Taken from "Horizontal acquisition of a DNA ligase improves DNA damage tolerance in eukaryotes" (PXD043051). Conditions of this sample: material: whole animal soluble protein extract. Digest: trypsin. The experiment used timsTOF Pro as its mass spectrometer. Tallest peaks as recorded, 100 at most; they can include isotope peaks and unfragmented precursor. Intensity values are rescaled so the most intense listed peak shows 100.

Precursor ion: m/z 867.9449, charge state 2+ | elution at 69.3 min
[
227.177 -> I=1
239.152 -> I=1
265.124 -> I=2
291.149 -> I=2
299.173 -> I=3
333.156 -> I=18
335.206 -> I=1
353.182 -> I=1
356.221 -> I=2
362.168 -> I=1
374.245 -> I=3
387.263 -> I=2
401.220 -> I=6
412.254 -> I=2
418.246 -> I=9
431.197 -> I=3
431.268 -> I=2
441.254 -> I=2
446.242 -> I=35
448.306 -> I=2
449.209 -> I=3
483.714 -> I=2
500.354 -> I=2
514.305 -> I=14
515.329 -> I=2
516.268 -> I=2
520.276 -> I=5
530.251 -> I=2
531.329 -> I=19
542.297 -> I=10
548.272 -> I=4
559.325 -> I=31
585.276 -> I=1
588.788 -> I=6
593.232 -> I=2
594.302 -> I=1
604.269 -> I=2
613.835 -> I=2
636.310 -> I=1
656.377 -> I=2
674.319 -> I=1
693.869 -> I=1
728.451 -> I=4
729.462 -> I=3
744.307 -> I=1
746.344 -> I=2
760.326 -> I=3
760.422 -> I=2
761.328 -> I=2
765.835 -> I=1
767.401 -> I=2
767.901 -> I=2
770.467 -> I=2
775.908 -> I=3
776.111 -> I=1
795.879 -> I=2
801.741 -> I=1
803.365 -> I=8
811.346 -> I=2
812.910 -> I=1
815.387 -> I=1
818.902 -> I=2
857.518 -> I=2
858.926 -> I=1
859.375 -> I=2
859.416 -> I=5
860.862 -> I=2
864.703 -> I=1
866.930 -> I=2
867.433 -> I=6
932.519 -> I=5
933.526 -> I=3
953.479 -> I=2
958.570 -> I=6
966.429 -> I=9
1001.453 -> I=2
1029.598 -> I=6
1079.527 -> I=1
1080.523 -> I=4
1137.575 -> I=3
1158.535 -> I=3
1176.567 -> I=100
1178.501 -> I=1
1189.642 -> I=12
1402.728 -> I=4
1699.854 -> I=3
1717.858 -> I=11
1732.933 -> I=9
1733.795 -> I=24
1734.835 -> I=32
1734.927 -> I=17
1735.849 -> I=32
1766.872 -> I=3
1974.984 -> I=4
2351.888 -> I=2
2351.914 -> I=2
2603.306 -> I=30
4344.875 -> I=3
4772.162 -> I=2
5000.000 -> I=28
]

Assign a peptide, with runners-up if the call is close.
1) FGQLIPLYGNDQVDR	0.99

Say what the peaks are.
1176.57 y10 | 446.24 b4 | 559.33 b5 | 531.33 a5 | 333.16 b3 | 542.30 b5-NH3 | 966.43 y8 | 418.25 a4 | 803.37 y7 | 588.79 y10++ | 932.52 b8 | 1402.73 y12 | 933.53 b8 iso1 | 299.17 int GQL | 746.34 y6 | 412.25 int GQLI | 483.71 y8++ | 656.38 b6 | 227.18 int LI

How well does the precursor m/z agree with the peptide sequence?
The deviation from the calculated m/z of 867.9441 is +0.9 ppm.

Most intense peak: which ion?
Peak at m/z 1176.567, assigned y10: the last 10 residues (PLYGNDQVDR), charge 1+.

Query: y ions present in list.
y6, y7, y8, y10 and y12.